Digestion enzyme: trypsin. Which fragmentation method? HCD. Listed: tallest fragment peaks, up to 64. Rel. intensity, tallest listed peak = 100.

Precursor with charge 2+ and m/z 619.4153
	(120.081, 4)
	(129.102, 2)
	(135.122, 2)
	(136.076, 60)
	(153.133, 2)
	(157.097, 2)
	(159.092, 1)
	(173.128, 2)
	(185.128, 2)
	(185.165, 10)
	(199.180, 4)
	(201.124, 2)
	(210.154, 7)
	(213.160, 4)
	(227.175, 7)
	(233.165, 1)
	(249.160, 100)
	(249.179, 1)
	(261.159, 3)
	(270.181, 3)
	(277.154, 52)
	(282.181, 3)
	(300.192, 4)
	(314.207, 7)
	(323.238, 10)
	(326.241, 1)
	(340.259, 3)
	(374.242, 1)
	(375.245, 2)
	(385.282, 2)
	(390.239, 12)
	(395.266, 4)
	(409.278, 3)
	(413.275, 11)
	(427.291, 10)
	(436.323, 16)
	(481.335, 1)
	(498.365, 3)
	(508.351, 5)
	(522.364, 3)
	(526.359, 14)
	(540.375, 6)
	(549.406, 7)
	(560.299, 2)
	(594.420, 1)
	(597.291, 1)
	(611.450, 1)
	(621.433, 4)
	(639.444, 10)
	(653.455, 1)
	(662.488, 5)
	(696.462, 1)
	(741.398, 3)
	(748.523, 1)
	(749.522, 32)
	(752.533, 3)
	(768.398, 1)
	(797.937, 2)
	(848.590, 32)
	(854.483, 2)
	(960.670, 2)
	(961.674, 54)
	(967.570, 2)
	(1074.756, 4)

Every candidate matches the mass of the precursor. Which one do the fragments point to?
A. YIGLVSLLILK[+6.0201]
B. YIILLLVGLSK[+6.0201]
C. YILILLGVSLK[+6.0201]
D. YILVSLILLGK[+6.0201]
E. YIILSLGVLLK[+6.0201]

Option D.

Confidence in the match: confident, 99%
Annotated peaks: y1 153.133; y2 210.154; y3 323.238; y4 436.323; y5 549.406; y6 662.488; y7 749.522; y8 848.590; y9 961.674; y9^2 481.335; y10 1074.756; b2 277.154; b3 390.239; y1-H2O 135.122; a2 249.160; int. SL-CO 173.128; int. LV-CO 185.165; int. IL-CO 199.180; int. SL 201.124; int. LV 213.160; int. IL 227.175; int. LVS-H2O 282.181; int. LVS 300.192; int. SLI 314.207; int. ILV 326.241; int. LIL 340.259; int. ILVS 413.275; int. SLIL 427.291; Imm-Y 136.076